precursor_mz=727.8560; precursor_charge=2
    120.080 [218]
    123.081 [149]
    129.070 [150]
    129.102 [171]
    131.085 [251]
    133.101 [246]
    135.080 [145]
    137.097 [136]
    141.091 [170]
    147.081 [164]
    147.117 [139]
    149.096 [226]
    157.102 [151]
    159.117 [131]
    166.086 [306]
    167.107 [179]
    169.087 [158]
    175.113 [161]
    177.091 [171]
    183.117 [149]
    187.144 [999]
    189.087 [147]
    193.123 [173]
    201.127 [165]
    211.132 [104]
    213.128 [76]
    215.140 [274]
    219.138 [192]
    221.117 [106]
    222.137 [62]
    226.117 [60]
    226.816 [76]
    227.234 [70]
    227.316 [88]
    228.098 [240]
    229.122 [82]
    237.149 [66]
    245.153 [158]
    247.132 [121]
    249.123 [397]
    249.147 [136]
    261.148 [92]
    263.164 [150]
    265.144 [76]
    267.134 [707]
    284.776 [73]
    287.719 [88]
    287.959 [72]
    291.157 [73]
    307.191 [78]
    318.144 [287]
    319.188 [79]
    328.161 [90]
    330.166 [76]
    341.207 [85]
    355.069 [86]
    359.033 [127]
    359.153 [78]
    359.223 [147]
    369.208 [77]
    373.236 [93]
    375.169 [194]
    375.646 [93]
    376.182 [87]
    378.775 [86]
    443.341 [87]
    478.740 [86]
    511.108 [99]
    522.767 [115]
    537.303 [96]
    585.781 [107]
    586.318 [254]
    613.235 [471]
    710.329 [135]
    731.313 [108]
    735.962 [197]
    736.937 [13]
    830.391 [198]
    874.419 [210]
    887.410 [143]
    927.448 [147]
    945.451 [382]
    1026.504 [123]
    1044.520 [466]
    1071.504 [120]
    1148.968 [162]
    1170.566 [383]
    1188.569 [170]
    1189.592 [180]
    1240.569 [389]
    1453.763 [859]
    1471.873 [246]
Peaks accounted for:
imm F 120.080
y1 166.086
a2 187.144
b2 215.140
y2-H2O 249.123
y2 267.134
b3 330.166
internal GTEA 359.153
b10++ 522.767
b12-H2O++ 585.781
y7 710.329
b8 874.419
b9-H2O 927.448
b9 945.451
b10-H2O 1026.504
b10 1044.520
b12-H2O 1170.566
b12 1188.569
y12 1240.569
Peptide: TIDEKGTEAVGSTF
Estimated confidence: 99%
Mods: none
Molecular formula: C62H99N15O25
Calculated mass: 1453.6937 Da
Bonds covered: 8 of 13
Protein's organism: Bos taurus
Residues the ladder does not order: T1-I2, E4-T7, G11-S12

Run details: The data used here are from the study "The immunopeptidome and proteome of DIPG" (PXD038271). Origin (species): Homo sapiens. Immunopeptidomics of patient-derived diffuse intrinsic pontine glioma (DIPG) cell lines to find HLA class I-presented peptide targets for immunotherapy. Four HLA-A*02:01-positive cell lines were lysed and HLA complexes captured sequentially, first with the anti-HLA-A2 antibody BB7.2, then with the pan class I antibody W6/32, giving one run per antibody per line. Enzyme: none (no digestion step).